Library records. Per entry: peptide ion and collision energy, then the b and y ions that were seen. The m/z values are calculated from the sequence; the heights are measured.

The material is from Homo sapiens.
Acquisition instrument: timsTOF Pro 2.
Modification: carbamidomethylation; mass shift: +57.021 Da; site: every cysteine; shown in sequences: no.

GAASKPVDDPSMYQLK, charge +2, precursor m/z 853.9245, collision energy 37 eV
287.14 52% (b4)
415.23 67% (b5)
512.28 74% (b6)
611.35 59% (b7)
682.36 97% (y5)
726.38 56% (b8)
769.39 71% (y6)
841.41 41% (b9)
866.44 17% (y7)
981.47 91% (y8)
1096.50 100% (y9)
1292.62 18% (y11)

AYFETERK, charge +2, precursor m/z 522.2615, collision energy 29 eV
303.21 23% (y2)
382.18 16% (b3)
432.26 32% (y3)
511.22 8% (b4)
533.30 34% (y4)
662.35 90% (y5)
809.42 100% (y6)
897.41 28% (b7)
972.48 28% (y7)

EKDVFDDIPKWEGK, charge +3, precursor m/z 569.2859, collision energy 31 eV
204.13 23% (y2)
372.71 44% (y6 2+)
373.17 29% (b3)
429.25 20% (y7 2+)
472.24 18% (b4)
486.76 24% (y8 2+)
519.26 14% (y4)
544.27 14% (y9 2+)
617.81 70% (y10 2+)
619.31 2% (b5)
647.35 15% (y5)
667.34 22% (y11 2+)
687.34 16% (b11 2+)
724.86 49% (y12 2+)
734.34 17% (b6)
744.40 100% (y6)
751.86 18% (b12 2+)
780.37 24% (b13 2+)
788.90 6% (y13 2+)
849.36 14% (b7)
857.49 21% (y7)
962.45 11% (b8)
972.51 17% (y8)
1087.54 21% (y9)
1234.61 4% (y10)

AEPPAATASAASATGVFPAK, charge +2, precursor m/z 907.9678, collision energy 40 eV
537.27 54% (b6)
618.36 39% (y6)
638.31 100% (b7)
719.41 28% (y7)
796.38 29% (b9)
867.42 61% (b10)
938.46 59% (b11)
1019.55 10% (y11)
1096.53 22% (b13)
1106.58 57% (y12)
1177.62 70% (y13)

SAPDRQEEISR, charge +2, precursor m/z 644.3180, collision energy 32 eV
375.24 82% (y3)
633.32 76% (y5)
761.38 100% (y6)
784.36 25% (b7)
1032.51 15% (y8)
1113.52 13% (b10)

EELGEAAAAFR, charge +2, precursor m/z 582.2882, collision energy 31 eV
259.09 21% (b2)
372.18 35% (b3)
393.22 35% (y3)
429.20 44% (b4)
464.26 80% (y4)
535.30 62% (y5)
558.24 28% (b5)
606.34 100% (y6)
735.38 35% (y7)
792.40 94% (y8)
905.48 100% (y9)